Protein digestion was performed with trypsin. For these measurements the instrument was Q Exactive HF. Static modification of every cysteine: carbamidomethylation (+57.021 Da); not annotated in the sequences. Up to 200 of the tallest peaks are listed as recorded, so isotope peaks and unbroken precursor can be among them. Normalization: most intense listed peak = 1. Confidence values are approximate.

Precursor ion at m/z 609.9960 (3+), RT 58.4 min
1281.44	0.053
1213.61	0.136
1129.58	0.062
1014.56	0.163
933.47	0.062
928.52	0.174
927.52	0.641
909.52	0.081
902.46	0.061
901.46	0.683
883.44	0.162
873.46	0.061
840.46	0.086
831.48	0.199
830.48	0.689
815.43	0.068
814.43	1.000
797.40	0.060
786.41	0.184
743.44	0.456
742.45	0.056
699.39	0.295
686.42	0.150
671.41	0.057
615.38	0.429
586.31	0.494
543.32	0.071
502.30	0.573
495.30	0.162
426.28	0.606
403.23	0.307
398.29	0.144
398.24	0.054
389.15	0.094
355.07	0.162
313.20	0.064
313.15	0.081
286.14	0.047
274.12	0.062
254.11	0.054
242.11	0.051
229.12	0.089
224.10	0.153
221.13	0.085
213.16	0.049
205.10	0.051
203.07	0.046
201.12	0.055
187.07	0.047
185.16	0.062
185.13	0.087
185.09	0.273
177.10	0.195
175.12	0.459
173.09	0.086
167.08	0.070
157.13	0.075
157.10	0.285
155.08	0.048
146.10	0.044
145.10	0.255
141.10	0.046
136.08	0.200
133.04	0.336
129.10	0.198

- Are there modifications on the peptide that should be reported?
  No, none.

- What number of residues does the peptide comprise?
  Its length is 17 residues.

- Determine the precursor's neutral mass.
  That works out to 1826.966 Da: (m/z − 1.00728) × 3.

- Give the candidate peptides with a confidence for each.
  RGVICLDSPSGAIVVER
ID confidence: confident, 99%

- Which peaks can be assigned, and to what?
  175.12 y1+ | 403.23 y3+ | 502.30 y4+ | 615.38 y5+ | 686.42 y6+ | 743.44 y7+ | 830.48 y8+ | 927.52 y9+ | 1014.56 y10+ | 1129.58 y11+ | 313.20 b3+ | 426.28 b4+ | 586.31 b5+ | 699.39 b6+ | 814.43 b7+ | 901.46 b8+ | 1213.61 b12+ | 909.52 y9-H2O+ | 797.40 b7-NH3+ | 883.44 b8-H2O+ | 398.29 a4+ | 671.41 a6+ | 873.46 a8+ | 129.10 internal GV-CO | 157.10 internal GV | 157.13 internal AI-CO | 167.08 internal SP-H2O | 185.09 internal SP | 185.13 internal AI | 185.16 internal VI-CO | 201.12 internal LD-CO | 203.07 internal DS | 213.16 internal VI | 224.10 internal PSG-H2O | 229.12 internal LD | 242.11 internal PSG | 274.12 internal IC | 313.15 internal PSGA | 389.15 internal CLD | 133.04 imm C(cam) | 815.43 b7+ isotope | 831.48 y8+ isotope | 902.46 b8+ isotope | 928.52 y9+ isotope